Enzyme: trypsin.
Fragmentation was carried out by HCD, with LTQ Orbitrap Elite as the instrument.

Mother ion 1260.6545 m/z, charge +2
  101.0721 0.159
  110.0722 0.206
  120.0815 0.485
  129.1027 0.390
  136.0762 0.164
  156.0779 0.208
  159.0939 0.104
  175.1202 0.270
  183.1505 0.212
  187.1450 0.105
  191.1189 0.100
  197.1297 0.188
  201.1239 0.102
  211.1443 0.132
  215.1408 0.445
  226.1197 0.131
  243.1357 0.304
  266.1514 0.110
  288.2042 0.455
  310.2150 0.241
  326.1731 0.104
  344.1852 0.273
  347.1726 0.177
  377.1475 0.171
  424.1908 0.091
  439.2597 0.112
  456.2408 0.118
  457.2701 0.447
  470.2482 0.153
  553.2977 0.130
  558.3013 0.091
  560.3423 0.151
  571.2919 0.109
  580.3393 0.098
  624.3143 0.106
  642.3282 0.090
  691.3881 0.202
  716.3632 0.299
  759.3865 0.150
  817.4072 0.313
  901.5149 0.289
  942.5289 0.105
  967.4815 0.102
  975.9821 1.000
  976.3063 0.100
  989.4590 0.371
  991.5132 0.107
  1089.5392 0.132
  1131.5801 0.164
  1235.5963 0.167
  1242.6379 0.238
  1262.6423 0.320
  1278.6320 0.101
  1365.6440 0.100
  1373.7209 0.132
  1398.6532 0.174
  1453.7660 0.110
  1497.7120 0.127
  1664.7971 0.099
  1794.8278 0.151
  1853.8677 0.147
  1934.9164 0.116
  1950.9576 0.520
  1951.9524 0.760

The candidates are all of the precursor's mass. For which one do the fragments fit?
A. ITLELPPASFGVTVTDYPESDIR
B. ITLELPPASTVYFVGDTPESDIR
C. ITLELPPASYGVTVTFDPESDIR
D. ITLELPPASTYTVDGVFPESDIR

(B)

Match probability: 99%
Fragment ions: imm. F 120.08 | imm. Y 136.08 | y1 175.12 | int LP-CO 183.15 | a2 187.15 | b2-H2O 197.13 | int TV 201.12 | int LP 211.14 | b2 215.14 | int LE 243.14 | int PPA 266.15 | y2 288.20 | b3-H2O 310.22 | int TLE-H2O 326.17 | int TLE 344.19 | b4-H2O 439.26 | b4 457.27 | int PPASTV 553.30 | y6 716.36 | y7 817.41 | y18-NH3++ 967.48 | y18++ 975.98 | y9 989.46 | y11 1235.60 | y12 1398.65 | y13 1497.71 | y18 1950.96 | y18 iso1 1951.95